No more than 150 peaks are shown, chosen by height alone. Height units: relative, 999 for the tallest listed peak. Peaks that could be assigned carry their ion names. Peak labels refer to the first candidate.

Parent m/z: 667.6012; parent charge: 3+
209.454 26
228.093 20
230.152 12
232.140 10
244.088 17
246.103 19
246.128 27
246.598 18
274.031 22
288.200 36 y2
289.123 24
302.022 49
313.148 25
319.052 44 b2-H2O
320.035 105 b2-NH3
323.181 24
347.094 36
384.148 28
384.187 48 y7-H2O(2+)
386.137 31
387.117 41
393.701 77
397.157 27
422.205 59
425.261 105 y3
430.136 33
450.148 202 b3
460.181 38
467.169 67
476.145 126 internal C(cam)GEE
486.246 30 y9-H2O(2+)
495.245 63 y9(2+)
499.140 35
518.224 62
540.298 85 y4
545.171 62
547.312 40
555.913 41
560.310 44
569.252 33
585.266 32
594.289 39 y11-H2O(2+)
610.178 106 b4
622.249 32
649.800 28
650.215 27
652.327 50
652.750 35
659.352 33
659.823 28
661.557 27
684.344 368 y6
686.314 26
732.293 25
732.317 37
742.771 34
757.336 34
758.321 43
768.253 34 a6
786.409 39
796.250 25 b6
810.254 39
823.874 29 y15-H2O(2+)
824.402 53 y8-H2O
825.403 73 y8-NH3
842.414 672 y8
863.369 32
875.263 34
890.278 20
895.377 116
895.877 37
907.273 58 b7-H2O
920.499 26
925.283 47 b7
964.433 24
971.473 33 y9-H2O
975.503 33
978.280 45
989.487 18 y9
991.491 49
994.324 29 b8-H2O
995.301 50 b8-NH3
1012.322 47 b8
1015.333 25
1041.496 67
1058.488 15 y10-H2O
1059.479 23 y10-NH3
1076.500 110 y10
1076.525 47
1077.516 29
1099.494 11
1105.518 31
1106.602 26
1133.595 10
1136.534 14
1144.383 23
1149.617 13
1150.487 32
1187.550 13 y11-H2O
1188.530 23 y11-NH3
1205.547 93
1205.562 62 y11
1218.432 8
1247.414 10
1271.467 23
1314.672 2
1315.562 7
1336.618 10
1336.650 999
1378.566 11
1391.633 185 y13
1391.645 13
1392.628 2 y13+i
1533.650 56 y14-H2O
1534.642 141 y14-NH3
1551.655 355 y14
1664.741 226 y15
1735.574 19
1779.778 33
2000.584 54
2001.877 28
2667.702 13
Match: C(cys)NLC(cam)GEESFGTGSDHLR - fairly high
Mods: cysteinylation on C1 and carbamidomethylation on C4
Chemical formula: C78H121N25O31S3
Calculated mass: 1999.7822 Da
Mass error: -0.2 ppm
Share of listed intensity explained: 50%
From protein: Phosphoglucomutase-like protein 5 (PGM5, Q15124)
Protein positions: 376-392
Observed mass: 1999.782 Da

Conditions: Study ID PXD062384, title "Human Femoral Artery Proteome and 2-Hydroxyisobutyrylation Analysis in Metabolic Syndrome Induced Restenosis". The sample was sourced from Homo sapiens. Tissue ground in liquid nitrogen, lysed in Triton X-100 buffer with protease inhibitors, acetone precipitated, trypsin digested, reduced and alkylated, desalted on Strata X SPE; Khib peptide enrichment for the modification analysis; timsTOF Pro LC-MS/MS. Enzyme: trypsin. The data come from timsTOF Pro. Fragment m/z values are singly charged equivalents where a charge could be assigned, and as recorded otherwise.